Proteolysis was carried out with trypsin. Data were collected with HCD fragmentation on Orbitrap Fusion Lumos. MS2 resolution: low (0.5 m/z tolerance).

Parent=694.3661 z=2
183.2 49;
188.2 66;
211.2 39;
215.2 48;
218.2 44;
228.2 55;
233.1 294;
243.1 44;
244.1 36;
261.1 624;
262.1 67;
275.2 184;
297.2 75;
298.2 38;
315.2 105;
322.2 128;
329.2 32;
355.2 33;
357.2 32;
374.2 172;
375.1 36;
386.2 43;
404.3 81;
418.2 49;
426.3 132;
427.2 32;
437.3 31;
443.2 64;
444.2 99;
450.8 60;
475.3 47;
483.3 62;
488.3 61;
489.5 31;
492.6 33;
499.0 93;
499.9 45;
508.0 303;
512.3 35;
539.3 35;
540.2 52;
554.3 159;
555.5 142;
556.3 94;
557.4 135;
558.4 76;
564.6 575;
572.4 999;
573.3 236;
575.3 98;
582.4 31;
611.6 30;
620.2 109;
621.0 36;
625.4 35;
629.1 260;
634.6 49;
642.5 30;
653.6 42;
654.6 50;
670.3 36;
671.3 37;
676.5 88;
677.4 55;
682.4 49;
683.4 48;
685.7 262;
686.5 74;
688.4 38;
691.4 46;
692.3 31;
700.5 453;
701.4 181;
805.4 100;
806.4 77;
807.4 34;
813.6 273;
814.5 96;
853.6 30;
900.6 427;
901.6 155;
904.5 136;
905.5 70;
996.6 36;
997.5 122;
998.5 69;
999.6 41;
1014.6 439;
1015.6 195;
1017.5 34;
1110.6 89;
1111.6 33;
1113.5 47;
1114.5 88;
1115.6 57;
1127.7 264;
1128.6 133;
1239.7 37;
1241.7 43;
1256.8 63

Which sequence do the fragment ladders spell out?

Precursor m/z = 694.3661, charge = 2+, neutral mass = 1386.718 Da.

From the C-terminus, the y series, with water plus one proton (19.018) as its origin:
y2 218.2: +199.2 = possibly A + K/Q
y3 275.2: +57.0 = G
y4 404.3: +129.1 = E
y5 475.3: +71.0 = A
y6 572.4: +97.1 = P
y7 700.5: +128.1 = K/Q
y8 813.6: +113.1 = L/I
y9 900.6: +87.0 = S
y10 1014.6: +114.0 = N
y11 1127.7: +113.1 = L/I
y12 1256.8: +129.1 = E
How far from the last y ion to MH+? 130.9 = M

b fragments, read from the N-terminus, starting with one proton (1.007):
b2 261.1: +260.1 = possibly E + M, or F + L/I, or L/I + M(+15.99), or P + Y
b3 374.2: +113.1 = L/I
b4 488.3: +114.1 = N
b5 575.3: +87.0 = S
b6 688.4: +113.1 = L/I
b ion 1113.5: +425.1 = an open gap
b ion 1241.7: +128.2 = possibly K/Q, or A + G
Between the last b ion and the whole peptide (MH+ - H2O): 128.0 = K/Q

From b 1241.7, y 218.2 and the neutral mass: 71.2 = A

Matched peptide: MELNSIKPAEGAK. Calculated mass: 1386.718 Da. The mass differences alone cannot distinguish L from I or K from Q.

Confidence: confident, 99%
Fragment ions: y_2 = 218.2, a_2 = 233.1, b_2-18 = 243.1, b_2 = 261.1, y_3 = 275.2, b_3 = 374.2, b_3 isotope = 375.1, y_4-18 = 386.2, y_4 = 404.3, y_9^2 = 450.8, y_5 = 475.3, b_4 = 488.3, y_10-18^2 = 499.0, y_10^2 = 508.0, y_6-18 = 554.3, b_10^2 or b_5-18 = 557.4, y_11^2 = 564.6, y_6 = 572.4, y_6 isotope = 573.3, b_5 = 575.3, y_12^2 = 629.1, b_6-18 = 670.3, b_6-17 = 671.3, y_7-18 = 682.4, p-18^2 = 685.7, b_6 = 688.4, y_7 = 700.5, y_7 isotope = 701.4, y_8 = 813.6, y_8 isotope = 814.5, y_9 = 900.6, y_9 isotope = 901.6, y_10-18 = 996.6, y_10-17 = 997.5, y_10-17 isotope = 998.5, y_10 = 1014.6, y_10 isotope = 1015.6, y_11-17 = 1110.6, y_11-17 isotope = 1111.6, b_10 = 1113.5, y_11 = 1127.7, y_11 isotope = 1128.6, y_12-17 = 1239.7, b_12 = 1241.7, y_12 = 1256.8